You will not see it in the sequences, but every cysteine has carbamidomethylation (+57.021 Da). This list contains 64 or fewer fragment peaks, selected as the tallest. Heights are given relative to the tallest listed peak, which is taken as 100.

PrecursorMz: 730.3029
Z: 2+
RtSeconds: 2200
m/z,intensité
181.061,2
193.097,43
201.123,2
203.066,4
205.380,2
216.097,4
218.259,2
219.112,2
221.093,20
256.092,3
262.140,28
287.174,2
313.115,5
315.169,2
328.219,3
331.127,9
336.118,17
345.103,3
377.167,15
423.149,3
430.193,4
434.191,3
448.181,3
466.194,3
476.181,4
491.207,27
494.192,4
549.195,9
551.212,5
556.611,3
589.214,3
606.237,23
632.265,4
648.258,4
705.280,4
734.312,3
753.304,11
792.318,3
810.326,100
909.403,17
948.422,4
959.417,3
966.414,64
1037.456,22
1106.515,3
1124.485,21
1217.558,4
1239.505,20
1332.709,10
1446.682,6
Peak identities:
| m/z | ion |
|---|---|
| 262.140 | y(2) +DK |
| 377.167 | y(3) +N[Deamidated] |
| 434.191 | y(4) +G |
| 491.207 | y(5) +G |
| 606.237 | y(6) +D |
| 753.304 | y(7) +F |
| 810.326 | y(8) +G |
| 909.403 | y(9) +V |
| 966.414 | y(10) +G |
| 1037.456 | y(11) +A |
| 1124.485 | y(12) +S |
| 1239.505 | y(13) +D |
| 221.093 | b(2) +GY |
| 336.118 | b(3) +D |
| 423.149 | b(4) +S |
| 494.192 | b(5) +A |
| 551.212 | b(6) +G |
| 589.214 | y(6)-NH3 |
| 792.318 | y(8)-H2O |
| 948.422 | y(10)-H2O |
| 476.181 | b(5)-H2O |
| 632.265 | b(7)-H2O |
| 193.097 | a(2) |
| 466.194 | a(5) |
| 203.066 | internal DS |
| 216.097 | internal SAG |
| 315.169 | internal SAGV |
| 331.127 | internal DSAG |
| 345.103 | internal DGGN[Deamidated] |
Possible sequences: {"GYDSAGVGFDGGN[Deamidated]DK": 0.99}
Modifications: deamidation on N13; Chemical formula: C61H86N16O26; Monoisotopic mass: 1458.5899 Da; Matched intensity: 86%; Source protein: Glutamine--fructose-6-phosphate aminotransferase [isomerizing] 1 (GFPT1, Q06210); Organism: Homo sapiens; Observed mass: 1458.591 Da; Order not fixed by the main ion series: G1-Y2, D14-K15

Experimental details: This sample is of Homo sapiens origin. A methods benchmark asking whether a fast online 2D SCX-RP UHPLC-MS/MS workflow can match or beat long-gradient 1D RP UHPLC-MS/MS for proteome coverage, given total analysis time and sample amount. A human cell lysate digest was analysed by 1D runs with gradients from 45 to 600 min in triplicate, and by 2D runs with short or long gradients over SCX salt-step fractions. Sample details: run type: fraction series; material: cell lysate tryptic digest; method: 2D SCX-RP UHPLC-MS/MS, short gradients; fraction: SCX 5 mM salt step. The protein sample was treated with trypsin for digestion. Fragmentation technique: HCD.